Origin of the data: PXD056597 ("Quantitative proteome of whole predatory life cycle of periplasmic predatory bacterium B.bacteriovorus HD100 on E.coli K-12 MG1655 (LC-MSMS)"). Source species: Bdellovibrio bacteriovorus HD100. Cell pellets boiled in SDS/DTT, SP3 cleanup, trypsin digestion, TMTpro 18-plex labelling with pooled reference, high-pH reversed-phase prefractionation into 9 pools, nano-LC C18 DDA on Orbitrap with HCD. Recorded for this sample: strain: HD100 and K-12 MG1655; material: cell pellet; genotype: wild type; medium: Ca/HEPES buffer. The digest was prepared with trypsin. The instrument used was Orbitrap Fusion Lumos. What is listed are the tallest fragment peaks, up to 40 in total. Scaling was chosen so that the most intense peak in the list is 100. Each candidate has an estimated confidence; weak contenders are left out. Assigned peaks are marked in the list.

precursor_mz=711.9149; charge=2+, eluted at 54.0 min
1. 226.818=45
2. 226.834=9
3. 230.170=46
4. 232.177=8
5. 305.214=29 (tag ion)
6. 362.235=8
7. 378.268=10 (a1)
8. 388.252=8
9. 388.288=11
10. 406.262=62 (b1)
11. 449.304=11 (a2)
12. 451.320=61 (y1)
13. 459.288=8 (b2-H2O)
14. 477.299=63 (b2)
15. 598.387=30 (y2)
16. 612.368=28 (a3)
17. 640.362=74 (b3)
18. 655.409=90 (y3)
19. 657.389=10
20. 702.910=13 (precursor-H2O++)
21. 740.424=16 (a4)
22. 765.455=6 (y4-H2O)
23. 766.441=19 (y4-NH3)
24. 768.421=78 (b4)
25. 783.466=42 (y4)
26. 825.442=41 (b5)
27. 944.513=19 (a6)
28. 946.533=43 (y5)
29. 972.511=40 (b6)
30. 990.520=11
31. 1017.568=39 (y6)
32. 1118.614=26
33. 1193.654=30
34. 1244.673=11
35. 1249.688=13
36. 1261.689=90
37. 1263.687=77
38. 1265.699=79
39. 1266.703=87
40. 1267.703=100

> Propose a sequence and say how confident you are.
(+304.21)-TAYQGFK(+304.21)
Match confidence: secure
Other candidates: none close

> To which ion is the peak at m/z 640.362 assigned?
At m/z 640.362: b3, corresponding to the first 3 residues (TAY), charge 1+.

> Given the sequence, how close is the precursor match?
Calc. m/z 711.9155, error -0.8 ppm.

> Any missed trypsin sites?
Missed cleavages: none.